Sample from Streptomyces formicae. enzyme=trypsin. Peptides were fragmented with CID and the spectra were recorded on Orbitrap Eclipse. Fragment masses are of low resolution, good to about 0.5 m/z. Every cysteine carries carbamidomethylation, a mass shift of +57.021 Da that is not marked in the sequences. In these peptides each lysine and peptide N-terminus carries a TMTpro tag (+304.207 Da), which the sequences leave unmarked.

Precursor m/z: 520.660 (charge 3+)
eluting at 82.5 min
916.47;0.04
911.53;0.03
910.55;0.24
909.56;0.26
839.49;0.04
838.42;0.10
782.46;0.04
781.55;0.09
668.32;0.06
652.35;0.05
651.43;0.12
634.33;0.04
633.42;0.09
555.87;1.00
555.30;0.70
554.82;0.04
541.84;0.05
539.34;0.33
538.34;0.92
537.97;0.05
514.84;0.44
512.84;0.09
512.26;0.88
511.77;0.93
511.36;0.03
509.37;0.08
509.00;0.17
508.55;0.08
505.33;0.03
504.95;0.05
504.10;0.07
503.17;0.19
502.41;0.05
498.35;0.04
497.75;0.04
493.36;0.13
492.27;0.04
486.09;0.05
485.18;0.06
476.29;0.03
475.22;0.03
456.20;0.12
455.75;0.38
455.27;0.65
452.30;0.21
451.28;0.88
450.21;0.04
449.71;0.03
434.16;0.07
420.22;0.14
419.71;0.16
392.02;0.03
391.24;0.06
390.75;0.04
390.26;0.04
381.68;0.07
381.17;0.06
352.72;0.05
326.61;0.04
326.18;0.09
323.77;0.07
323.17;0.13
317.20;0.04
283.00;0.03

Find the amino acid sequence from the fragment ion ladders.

The 3+ precursor ion, m/z 520.660, has neutral mass 1558.958 Da.

Series: y; read from: C-terminus; start: water plus a proton (19.018):
y1 451.28: +432.26 = K(+304.21)
y2 538.34: +87.06 = S
y3 651.43: +113.09 = L/I
Subtract the last y ion from the whole peptide (MH+): 908.54 = an unresolved gap

Beginning at a proton (1.007), read the b ions from the N-terminus:
b(n) 668.32: +667.31 = an unresolved gap
b(n) 781.55: +113.23 = L/I
b(n) 838.42: +56.87 = G
b(n) 909.56: +71.14 = A
Difference between MH+ less water and the last b ion: 632.39 = an unresolved gap

Reading, N- to C-terminus: {667.31}LGALSK (unresolved stretches are given as masses). Each L may be isoleucine.

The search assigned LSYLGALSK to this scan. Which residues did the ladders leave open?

[TMTpro]-LSY weighs 667.387, for the gap of 667.31.
Calculated mass 1558.958 Da; observed 1558.958 Da.

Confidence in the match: almost certain
Explained peaks: 326.18 is y3^2; 391.24 is b4^2; 419.71 is b5^2; 451.28 is y1; 452.30 is y1 iso1; 455.27 is b6^2; 511.77 is b7^2; 514.84 is prec-H2O^3; 538.34 is y2; 539.34 is y2 iso1; 555.30 is b8^2; 633.42 is y3-H2O; 634.33 is y3-H2O iso1; 651.43 is y3; 652.35 is y3 iso1; 668.32 is b3; 781.55 is b4; 782.46 is b4 iso1; 838.42 is b5; 839.49 is b5 iso1; 909.56 is b6